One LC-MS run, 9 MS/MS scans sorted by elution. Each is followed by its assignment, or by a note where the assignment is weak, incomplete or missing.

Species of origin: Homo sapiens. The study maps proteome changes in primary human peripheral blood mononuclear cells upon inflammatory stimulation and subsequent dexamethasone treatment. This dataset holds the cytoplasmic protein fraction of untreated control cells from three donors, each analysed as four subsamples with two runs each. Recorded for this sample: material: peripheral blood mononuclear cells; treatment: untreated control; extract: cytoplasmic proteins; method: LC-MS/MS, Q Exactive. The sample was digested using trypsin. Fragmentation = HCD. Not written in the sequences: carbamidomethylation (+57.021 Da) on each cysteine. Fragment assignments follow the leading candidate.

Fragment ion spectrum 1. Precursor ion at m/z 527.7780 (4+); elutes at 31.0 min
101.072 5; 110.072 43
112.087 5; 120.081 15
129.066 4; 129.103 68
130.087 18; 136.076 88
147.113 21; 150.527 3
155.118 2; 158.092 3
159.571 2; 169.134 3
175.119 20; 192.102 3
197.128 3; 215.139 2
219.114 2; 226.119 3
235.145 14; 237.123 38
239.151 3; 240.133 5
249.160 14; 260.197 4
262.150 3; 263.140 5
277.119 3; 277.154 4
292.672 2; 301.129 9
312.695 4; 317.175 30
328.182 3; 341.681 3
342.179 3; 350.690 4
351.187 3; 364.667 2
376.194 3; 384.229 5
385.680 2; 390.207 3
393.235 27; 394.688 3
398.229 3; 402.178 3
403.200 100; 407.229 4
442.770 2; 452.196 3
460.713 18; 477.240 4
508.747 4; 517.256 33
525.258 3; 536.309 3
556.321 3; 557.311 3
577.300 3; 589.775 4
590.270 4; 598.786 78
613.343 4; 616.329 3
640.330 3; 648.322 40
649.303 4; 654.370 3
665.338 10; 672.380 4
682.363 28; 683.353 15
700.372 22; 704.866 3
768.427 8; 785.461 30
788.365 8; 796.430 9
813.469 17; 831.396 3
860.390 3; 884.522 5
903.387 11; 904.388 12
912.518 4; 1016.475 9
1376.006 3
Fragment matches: {"112.087": "imm(R-17)", "136.076": "imm(Y)", "158.092": "y1-17", "175.119": "y1", "235.145": "internal VY-28", "249.160": "internal YL-28", "262.150": "y2", "263.140": "internal VY", "277.154": "internal YL", "317.175": "y5^2", "341.681": "b7-18^2", "342.179": "b7-17^2", "350.690": "b7^2", "376.194": "y3", "394.688": "y7-17^2", "398.229": "b8-18^2", "403.200": "y7^2", "407.229": "b8^2", "452.196": "y8-17^2", "460.713": "y8^2", "477.240": "y4", "508.747": "y9-17^2", "517.256": "y9^2", "556.321": "b5", "589.775": "y10-18^2", "590.270": "y10-17^2", "598.786": "y10^2", "613.343": "b6", "648.322": "y11^2", "672.380": "a7", "682.363": "b7-18", "683.353": "b7-17", "700.372": "b7", "704.866": "y12^2", "785.461": "a8", "788.365": "y7-17", "796.430": "b8-17", "813.469": "b8", "903.387": "y8-17", "904.388": "y8-17 M+1", "912.518": "b9", "1016.475": "y9-17"}
Plausible peptides: {"KVRGDGSIVYLDGDRTNSR": "99%"}
Molecular formula: C87H146N30O31
Precursor error: +2.8 ppm
Taxon: Homo sapiens
Precursor neutral mass: 2107.083 Da
Stretches of unproven order: K1-D5, G13-D14

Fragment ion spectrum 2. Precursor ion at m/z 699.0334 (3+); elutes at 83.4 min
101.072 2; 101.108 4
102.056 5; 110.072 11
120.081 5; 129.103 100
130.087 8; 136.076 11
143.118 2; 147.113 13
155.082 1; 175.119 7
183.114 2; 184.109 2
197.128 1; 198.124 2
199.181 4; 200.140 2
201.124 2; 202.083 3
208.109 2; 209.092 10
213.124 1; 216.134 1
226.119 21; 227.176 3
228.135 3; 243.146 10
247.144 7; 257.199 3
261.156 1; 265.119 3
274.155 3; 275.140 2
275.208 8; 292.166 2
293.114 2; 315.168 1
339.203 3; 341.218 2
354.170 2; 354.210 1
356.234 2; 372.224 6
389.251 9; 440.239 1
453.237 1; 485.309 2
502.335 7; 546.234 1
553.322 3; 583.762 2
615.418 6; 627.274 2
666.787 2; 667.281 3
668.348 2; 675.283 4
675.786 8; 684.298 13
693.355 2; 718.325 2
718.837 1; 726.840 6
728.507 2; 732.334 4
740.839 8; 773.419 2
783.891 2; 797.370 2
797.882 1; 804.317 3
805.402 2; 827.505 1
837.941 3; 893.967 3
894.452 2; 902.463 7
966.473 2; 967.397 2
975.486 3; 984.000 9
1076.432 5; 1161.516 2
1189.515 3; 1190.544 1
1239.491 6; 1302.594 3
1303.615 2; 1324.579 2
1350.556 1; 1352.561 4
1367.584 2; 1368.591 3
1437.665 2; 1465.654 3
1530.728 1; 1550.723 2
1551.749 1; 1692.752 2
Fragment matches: {"101.108": "a1", "102.056": "imm(E)", "129.103": "y1-18", "130.087": "y1-17", "136.076": "imm(Y)", "147.113": "y1", "257.199": "y2-18", "274.155": "b2-18", "275.140": "b2-17", "275.208": "y2", "292.166": "b2", "315.168": "internal SNI", "341.218": "internal NIL", "372.224": "y3-17", "389.251": "y3", "485.309": "y4-17", "502.335": "y4", "546.234": "internal EEMR", "583.762": "b9^2", "615.418": "y5", "627.274": "b10^2", "675.283": "b11-18^2", "675.786": "b11-17^2", "684.298": "b11^2", "693.355": "parent-17^3", "728.507": "y6", "732.334": "b12-17^2", "740.839": "b12^2", "773.419": "y13^2", "797.370": "b13^2", "837.941": "y14^2", "893.967": "y15-17^2", "902.463": "y15^2", "966.473": "b16-17^2", "975.486": "y16-17^2", "984.000": "y16^2", "1350.556": "b11-17", "1367.584": "b11", "1368.591": "b11 M+1"}
Plausible peptides: {"KYEEMREEASNILLNKK": "99%"}
Molecular formula: C90H151N25O30S
Precursor error: +0.2 ppm
Taxon: Homo sapiens
Precursor neutral mass: 2094.078 Da
Stretches of unproven order: M5-A9

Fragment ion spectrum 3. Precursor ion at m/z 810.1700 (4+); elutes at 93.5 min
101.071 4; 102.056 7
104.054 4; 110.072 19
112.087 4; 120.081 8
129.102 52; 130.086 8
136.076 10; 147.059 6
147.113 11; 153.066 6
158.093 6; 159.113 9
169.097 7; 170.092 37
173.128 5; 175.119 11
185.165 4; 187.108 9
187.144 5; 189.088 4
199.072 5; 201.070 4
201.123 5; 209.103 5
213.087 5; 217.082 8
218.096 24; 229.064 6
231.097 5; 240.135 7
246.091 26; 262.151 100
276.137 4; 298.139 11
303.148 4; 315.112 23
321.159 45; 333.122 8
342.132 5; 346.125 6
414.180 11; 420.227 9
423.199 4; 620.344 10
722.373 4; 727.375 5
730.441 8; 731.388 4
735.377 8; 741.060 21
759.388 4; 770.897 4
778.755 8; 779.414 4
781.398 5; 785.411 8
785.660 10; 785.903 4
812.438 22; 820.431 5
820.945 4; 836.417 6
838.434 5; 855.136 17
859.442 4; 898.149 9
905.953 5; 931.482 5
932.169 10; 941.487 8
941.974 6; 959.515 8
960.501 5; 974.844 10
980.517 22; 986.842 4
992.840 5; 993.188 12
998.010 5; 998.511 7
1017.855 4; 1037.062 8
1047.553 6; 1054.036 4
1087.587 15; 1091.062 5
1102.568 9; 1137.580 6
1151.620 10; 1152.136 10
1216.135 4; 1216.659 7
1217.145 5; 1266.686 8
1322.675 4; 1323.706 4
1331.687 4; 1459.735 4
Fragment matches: {"101.071": "imm(Q)", "102.056": "imm(E)", "112.087": "imm(R-17)", "158.093": "y1-17", "159.113": "a2", "169.097": "b2-18", "175.119": "y1", "187.108": "b2", "262.151": "y2", "298.139": "b3-18", "346.125": "internal SEE", "731.388": "y27^4", "741.060": "y21^3", "778.755": "y22^3", "785.411": "y29^4", "785.660": "y29^4 M+1", "812.438": "y23^3", "855.136": "y24^3", "898.149": "y25^3", "959.515": "y9", "974.844": "y27^3", "992.840": "b28^3", "1017.855": "y28^3", "1102.568": "y21-17^2"}
Plausible peptides: {"VSEETEKTLPSGSPRPGQLERPTSLALDSR": "90%"}
Molecular formula: C136H229N41O50
Precursor error: -4.0 ppm
Taxon: Homo sapiens
Precursor neutral mass: 3236.651 Da
Stretches of unproven order: E4-T5, P10-R21, P22-D28

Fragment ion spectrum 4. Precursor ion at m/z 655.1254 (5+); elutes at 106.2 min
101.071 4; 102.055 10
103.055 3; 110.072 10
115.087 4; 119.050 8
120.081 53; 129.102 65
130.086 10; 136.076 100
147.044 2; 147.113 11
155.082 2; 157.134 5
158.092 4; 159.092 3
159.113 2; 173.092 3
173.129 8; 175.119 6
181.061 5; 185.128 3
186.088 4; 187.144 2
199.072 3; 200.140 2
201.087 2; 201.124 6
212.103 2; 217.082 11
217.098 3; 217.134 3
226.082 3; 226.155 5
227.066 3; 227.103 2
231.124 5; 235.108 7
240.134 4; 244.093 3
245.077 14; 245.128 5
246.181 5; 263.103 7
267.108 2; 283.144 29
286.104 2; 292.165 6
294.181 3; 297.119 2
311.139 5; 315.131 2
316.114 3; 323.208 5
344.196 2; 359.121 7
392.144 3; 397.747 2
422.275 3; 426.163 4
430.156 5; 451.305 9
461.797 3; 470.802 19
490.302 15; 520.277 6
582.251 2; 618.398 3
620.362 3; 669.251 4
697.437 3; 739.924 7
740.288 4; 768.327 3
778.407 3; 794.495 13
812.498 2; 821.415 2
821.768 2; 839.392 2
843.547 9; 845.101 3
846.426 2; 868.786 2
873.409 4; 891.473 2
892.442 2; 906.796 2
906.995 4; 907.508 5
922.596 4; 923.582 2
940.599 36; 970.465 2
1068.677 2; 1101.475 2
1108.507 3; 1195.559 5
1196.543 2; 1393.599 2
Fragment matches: {"102.055": "imm(E)", "110.072": "imm(H)", "120.081": "imm(F)", "129.102": "y1-18", "130.086": "y1-17", "136.076": "imm(Y)", "147.113": "y1", "158.092": "internal NA-28", "173.092": "internal AE-28", "186.088": "internal NA", "199.072": "internal ES-18", "201.087": "internal AE", "217.082": "internal ES", "217.134": "internal PF-28", "226.082": "internal EN-18", "226.155": "internal KP", "227.066": "internal DE-18", "235.108": "internal FD-28", "244.093": "internal EN", "245.077": "internal DE", "245.128": "internal PF", "246.181": "y2", "263.103": "internal FD", "267.108": "internal HE", "283.144": "a2", "292.165": "internal YK", "297.119": "internal ENA-18", "311.139": "b2", "315.131": "internal ENA", "316.114": "internal AED", "323.208": "internal KPP", "344.196": "internal PFV", "359.121": "internal DEN", "392.144": "internal FDE", "422.275": "y7^2", "426.163": "b3", "430.156": "internal DENA", "451.305": "internal KPPK", "470.802": "y8^2", "490.302": "y4", "520.277": "internal VEYK", "618.398": "y5", "669.251": "b5", "697.437": "internal PKKPFV", "740.288": "b6", "843.547": "y7", "906.995": "y15^2", "940.599": "y8"}
Plausible peptides: {"YFDENAAEDFEKHESVEYKPPKKPFVK": "90%"}
Molecular formula: C152H219N35O46
Precursor error: +1.0 ppm
Taxon: Homo sapiens
Precursor neutral mass: 3270.591 Da
Stretches of unproven order: Y1-F2, E4-N5, A7-K12, H13-K19, P21-K22, P24-F25

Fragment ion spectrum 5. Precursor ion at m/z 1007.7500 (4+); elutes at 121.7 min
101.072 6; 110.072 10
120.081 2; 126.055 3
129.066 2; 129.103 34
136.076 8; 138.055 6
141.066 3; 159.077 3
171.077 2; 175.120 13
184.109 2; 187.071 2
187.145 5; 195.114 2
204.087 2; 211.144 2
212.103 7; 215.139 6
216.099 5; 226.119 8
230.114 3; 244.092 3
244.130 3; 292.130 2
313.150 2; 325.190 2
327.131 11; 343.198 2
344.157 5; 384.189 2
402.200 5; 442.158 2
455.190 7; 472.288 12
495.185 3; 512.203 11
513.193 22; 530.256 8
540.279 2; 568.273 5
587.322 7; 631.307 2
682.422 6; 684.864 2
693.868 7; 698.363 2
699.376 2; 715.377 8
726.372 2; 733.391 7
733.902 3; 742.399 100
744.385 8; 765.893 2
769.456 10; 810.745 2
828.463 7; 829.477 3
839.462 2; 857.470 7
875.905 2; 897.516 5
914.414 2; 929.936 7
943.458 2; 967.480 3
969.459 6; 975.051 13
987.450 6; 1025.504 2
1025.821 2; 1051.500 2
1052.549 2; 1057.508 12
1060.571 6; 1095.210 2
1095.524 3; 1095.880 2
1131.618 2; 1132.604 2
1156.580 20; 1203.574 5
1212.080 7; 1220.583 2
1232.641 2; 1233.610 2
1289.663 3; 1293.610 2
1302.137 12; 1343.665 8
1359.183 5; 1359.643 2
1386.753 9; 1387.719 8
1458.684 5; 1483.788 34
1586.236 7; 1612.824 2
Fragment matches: {"101.072": "imm(Q)", "110.072": "imm(H)", "136.076": "imm(Y)", "141.066": "b2-18", "159.077": "b2", "175.120": "y1", "343.198": "internal QTL", "384.189": "b4-18", "402.200": "b4", "530.256": "b5", "568.273": "y14^3", "587.322": "y5", "631.307": "b6", "698.363": "y6-17", "715.377": "y6", "726.372": "b7-18", "744.385": "b7", "828.463": "y7", "829.477": "a8", "839.462": "b8-18", "857.470": "b8", "929.936": "y15^2", "987.450": "y16^2", "1025.504": "y25^3", "1051.500": "y17^2", "1052.549": "y9", "1095.524": "y27^3", "1156.580": "y19^2", "1212.080": "y20-17^2", "1220.583": "y20^2", "1293.610": "y21-17^2", "1302.137": "y21^2", "1343.665": "y11", "1458.684": "y12", "1586.236": "y26^2"}
Plausible peptides: {"ASDKQTLLPN(deam)DQLYQPLKDREDDQYSHLQGNQLR": "55%", "ASDKQTLLPNDQ(deam)LYQPLKDREDDQYSHLQGNQLR": "30%", "ASDKQTLLPNDQLYQPLKDREDDQYSHLQGNQLR with an M+1 precursor": "5%", "ASDKQTLLPNDQLYQ(deam)PLKDREDDQYSHLQGNQLR": "5%"}
Taxon: Homo sapiens
Precursor neutral mass: 4026.971 Da

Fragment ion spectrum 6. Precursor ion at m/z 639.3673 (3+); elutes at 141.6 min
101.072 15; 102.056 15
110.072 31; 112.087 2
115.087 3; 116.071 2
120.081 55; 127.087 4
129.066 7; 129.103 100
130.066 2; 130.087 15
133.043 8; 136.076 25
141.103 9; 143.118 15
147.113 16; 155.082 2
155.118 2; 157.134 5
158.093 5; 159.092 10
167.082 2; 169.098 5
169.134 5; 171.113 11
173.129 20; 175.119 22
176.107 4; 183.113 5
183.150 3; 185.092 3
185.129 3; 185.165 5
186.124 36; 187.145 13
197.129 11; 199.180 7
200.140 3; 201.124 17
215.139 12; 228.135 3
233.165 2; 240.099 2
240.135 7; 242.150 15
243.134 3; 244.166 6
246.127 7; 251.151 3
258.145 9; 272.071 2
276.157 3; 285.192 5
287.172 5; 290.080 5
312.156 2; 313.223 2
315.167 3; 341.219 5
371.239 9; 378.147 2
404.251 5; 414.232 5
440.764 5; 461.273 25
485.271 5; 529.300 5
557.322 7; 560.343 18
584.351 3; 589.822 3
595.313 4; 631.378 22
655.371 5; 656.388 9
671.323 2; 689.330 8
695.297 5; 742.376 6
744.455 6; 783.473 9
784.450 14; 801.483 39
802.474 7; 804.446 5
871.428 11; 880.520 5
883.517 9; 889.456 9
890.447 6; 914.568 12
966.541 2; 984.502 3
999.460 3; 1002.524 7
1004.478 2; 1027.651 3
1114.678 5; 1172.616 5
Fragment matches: {"102.056": "imm(E)", "129.103": "y1-18", "130.066": "y2-17^2", "130.087": "y1-17", "133.043": "imm(C(cam))", "147.113": "y1", "169.098": "b2-17", "186.124": "b2", "228.135": "internal AVG", "242.150": "internal GLA", "258.145": "y2-18", "276.157": "y2", "285.192": "internal VGK", "287.172": "b3", "315.167": "internal GKE", "341.219": "internal GLAV", "404.251": "y3", "414.232": "internal VGKE", "461.273": "y4", "529.300": "b5", "560.343": "y5", "631.378": "y6", "671.323": "b6-18", "689.330": "b6", "744.455": "y7", "783.473": "y8-18", "784.450": "y8-17", "801.483": "y8", "871.428": "b8-18", "889.456": "b8", "914.568": "y9", "1002.524": "b9", "1027.651": "y10", "1114.678": "y11"}
Plausible peptides: {"GKTIECISLIGLAVGKEK": "99%"}
Molecular formula: C84H150N22O26S
Precursor error: -0.6 ppm
Taxon: Homo sapiens
Precursor neutral mass: 1915.080 Da
Stretches of unproven order: G1-K2, I4-E5

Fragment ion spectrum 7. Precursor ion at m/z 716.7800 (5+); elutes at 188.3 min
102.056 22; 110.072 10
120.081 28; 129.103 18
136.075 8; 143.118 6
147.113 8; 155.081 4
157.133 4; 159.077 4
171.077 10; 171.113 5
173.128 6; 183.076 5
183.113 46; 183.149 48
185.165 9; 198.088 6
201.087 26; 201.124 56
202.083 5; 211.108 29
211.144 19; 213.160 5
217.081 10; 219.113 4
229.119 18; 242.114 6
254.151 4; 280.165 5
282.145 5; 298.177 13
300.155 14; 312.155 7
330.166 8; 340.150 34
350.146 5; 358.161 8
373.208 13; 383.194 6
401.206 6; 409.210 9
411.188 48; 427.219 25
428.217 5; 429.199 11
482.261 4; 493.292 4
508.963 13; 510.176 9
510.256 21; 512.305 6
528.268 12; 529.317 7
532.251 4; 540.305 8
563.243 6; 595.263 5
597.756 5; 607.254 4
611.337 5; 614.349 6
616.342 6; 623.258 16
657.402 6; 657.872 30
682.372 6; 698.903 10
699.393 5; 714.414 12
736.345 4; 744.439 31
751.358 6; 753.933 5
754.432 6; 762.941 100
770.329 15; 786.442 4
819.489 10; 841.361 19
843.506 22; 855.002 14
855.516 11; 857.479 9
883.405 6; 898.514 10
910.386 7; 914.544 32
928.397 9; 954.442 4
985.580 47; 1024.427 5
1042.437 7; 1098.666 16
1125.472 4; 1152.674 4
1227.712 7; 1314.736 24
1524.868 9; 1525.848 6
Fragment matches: {"102.056": "a1", "110.072": "imm(H)", "120.081": "imm(F)", "129.103": "y1-18", "143.118": "internal AV-28", "147.113": "y1", "159.077": "internal AS", "171.113": "internal AV", "183.076": "internal EA-18", "183.149": "internal IP-28", "185.165": "internal VI-28", "201.087": "internal EA", "201.124": "a2", "202.083": "internal SN", "211.108": "b2-18", "211.144": "internal IP", "213.160": "internal VI", "217.081": "internal SE", "219.113": "internal FA", "229.119": "b2", "280.165": "internal PIS-18", "282.145": "internal VEA-18", "298.177": "internal PIS", "300.155": "internal VEA", "330.166": "a3", "340.150": "b3-18", "350.146": "internal PDH", "358.161": "b3", "373.208": "y3", "401.206": "a4", "411.188": "b4-18", "427.219": "internal PISE", "429.199": "b4", "493.292": "y9^2", "508.963": "y14^3", "510.176": "internal PDHC", "510.256": "b5-18", "528.268": "b5", "540.305": "internal PISEI", "611.337": "internal PISEIA", "614.349": "y11^2", "623.258": "internal PDHCI", "657.402": "y5", "657.872": "y12^2", "714.414": "y13^2", "744.439": "y6", "753.933": "y14-18^2", "754.432": "y14-17^2", "762.941": "y14^2", "770.329": "internal PDHCIF", "819.489": "y15^2", "843.506": "y7", "855.002": "y16^2", "898.514": "y17^2", "914.544": "y8", "985.580": "y9", "1098.666": "y10", "1227.712": "y11", "1314.736": "y12", "1524.868": "y14"}
Plausible peptides: {"EVEAVIPDHCIFASNTSALPISEIAAVSKRPEK with an M+1 precursor": "90%"}
Molecular formula: C157H256N42O51S
Taxon: Homo sapiens
Precursor neutral mass: 3578.864 Da (M+1 peak)
Stretches of unproven order: E1-V2, I6-T16, K29-R30, P31-E32

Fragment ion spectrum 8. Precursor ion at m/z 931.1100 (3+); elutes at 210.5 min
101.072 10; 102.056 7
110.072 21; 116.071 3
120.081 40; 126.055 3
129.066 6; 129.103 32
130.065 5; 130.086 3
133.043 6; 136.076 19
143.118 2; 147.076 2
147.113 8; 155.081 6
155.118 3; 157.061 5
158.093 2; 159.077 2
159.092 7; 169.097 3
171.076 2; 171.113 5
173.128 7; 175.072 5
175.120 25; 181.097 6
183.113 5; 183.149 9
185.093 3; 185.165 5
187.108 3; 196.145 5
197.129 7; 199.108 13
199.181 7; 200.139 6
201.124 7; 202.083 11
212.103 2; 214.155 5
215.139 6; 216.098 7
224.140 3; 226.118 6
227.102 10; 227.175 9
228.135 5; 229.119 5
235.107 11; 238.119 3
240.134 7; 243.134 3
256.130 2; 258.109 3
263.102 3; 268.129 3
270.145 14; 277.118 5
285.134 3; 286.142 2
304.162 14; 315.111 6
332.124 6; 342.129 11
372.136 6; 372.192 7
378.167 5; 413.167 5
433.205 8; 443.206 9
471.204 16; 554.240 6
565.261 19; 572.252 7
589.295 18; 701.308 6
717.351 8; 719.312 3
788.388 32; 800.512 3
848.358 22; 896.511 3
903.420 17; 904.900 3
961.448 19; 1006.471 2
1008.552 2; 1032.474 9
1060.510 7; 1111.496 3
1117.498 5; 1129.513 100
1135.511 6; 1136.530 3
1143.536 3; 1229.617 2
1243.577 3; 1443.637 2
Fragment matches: {"101.072": "imm(Q)", "102.056": "imm(E)", "120.081": "imm(F)", "133.043": "imm(C(cam))", "147.076": "a2", "155.081": "internal PG", "157.061": "b2-18", "158.093": "y1-17", "169.097": "internal VS-18", "173.128": "internal SI-28", "175.072": "b2", "175.120": "y1", "183.113": "internal SI-18", "187.108": "internal VS", "199.108": "internal PE-28", "201.124": "internal SI", "215.139": "internal EI-28", "227.102": "internal PE", "229.119": "internal N(deam)I", "243.134": "internal EI", "268.129": "internal GVE-18", "270.145": "b3-18", "277.118": "internal FE", "286.142": "internal GVE", "304.162": "y2", "315.111": "internal PGC", "342.129": "internal PED", "372.136": "internal PGCG", "378.167": "internal TFE", "413.167": "internal PEDA", "433.205": "y3", "443.206": "y8-18^2", "471.204": "internal PGCGV", "565.261": "y10^2", "572.252": "internal PGCGVT", "589.295": "y5", "717.351": "y6", "788.388": "y7", "903.420": "y8", "1006.471": "b10", "1111.496": "y10-18", "1117.498": "b11-18", "1129.513": "y10", "1135.511": "b11", "1243.577": "y23-18^2"}
Plausible peptides: {"SSIPGCGVTFEIVSN(deam)IPEDAQGVEER": "70%", "SSIPGCGVTFEIVSNIPEDAQGVEER with an M+1 precursor": "20%"}
The extra dalton could be deamidation or an isotope peak.
Taxon: Homo sapiens
Precursor neutral mass: 2790.308 Da

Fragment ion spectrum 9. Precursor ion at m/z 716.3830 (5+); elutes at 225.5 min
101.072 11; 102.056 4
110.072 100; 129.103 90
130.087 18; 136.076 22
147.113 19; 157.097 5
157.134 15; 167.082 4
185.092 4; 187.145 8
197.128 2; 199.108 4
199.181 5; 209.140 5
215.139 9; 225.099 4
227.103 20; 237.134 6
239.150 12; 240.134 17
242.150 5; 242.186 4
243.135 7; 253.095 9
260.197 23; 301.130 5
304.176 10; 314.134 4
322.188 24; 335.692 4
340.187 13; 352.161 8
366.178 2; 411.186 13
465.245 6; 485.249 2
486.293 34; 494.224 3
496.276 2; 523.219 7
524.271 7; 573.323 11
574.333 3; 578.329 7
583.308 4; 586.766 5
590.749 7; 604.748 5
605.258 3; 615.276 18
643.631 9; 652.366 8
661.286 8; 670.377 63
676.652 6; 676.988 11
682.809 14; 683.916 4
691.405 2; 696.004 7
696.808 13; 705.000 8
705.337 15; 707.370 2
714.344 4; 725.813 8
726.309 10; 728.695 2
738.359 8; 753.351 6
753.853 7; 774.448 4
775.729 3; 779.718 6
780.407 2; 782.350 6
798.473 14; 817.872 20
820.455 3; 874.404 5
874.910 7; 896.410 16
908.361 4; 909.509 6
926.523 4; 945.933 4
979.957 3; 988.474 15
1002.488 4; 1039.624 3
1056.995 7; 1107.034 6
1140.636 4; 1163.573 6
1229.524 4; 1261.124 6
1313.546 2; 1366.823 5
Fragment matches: {"101.072": "imm(Q)", "102.056": "imm(E)", "110.072": "imm(H)", "129.103": "y1-18", "130.087": "y1-17", "136.076": "imm(Y)", "147.113": "y1", "157.097": "internal PS-28", "157.134": "a2", "167.082": "internal PS-18", "185.092": "internal PS", "187.145": "internal LT-28", "197.128": "internal LT-18", "199.108": "internal PE-28", "209.140": "internal HV-28", "215.139": "internal LT", "225.099": "internal DH-28", "227.103": "internal PE", "237.134": "internal HV", "242.150": "internal LQ", "242.186": "y2-18", "243.135": "internal LE", "253.095": "internal DH", "260.197": "y2", "301.130": "internal HY", "304.176": "b3-18", "314.134": "internal SPE", "322.188": "b3", "335.692": "y6^2", "340.187": "internal PEL", "352.161": "internal DHV", "366.178": "internal LDH", "411.186": "internal PSPE", "465.245": "internal LDHV", "485.249": "b4", "486.293": "y4", "494.224": "b8^2", "524.271": "internal PSPEL", "573.323": "y5", "586.766": "b10^2", "615.276": "b11^2", "652.366": "y6-18", "670.377": "y6", "683.916": "y12^2", "696.808": "b12^2", "705.000": "b18^3", "705.337": "b18^3 M+1", "753.351": "b13^2", "753.853": "b13^2 M+1", "775.729": "b20^3", "798.473": "y7", "817.872": "b14^2", "874.404": "b15^2", "874.910": "b15^2 M+1", "909.509": "y8-17", "926.523": "y8", "979.957": "b17-17^2", "988.474": "b17^2", "1039.624": "y9", "1056.995": "b18^2", "1261.124": "b22-18^2", "1366.823": "y12"}
Plausible peptides: {"ALHYGRECANGYLELLDHVLLTLQKPSPELK": "99%"}
Molecular formula: C161H257N43O47S
Precursor error: +0.7 ppm
Taxon: Homo sapiens
Precursor neutral mass: 3576.879 Da
Stretches of unproven order: A1-H3, G5-C8, A9-N10, L16-D17, L21-T22, P28-E29